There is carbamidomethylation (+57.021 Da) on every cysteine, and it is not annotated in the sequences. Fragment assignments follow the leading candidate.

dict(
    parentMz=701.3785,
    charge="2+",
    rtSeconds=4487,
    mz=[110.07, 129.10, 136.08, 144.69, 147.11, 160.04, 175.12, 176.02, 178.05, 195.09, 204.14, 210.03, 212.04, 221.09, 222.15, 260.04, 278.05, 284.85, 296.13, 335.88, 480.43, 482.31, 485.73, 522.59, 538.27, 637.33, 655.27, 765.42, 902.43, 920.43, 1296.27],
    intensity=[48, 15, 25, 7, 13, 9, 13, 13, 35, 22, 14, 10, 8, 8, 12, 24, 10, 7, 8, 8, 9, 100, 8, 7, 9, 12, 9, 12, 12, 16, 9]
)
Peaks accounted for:
* 482.31 = y4
* 110.07 = imm. H
* 195.09 = b2
* 175.12 = y1
* 637.33 = b6
* 765.42 = y7
* 902.43 = b9-H2O
* 538.27 = b5
* 296.13 = b3
Rank 1: HGTLEVPADPPLR
Confidence in the match: 99%
Not ruled out: none
Mods: none; Chemical formula: C62H100N18O19; Precursor mass error: +0.9 ppm; Explained intensity: 46%; Bond coverage: 6 of 12; Organism: Leishmania tarentolae; Precursor neutral mass: 1400.742 Da; Residues the ladder does not order: H1-G2, L4-E5, P7-D9, P10-L12

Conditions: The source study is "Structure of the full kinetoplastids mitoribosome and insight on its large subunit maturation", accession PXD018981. The study covers Leishmania tarentolae and Trypanosoma cruzi cruzi. Digestion protease: trypsin. Instrument of acquisition: Q Exactive.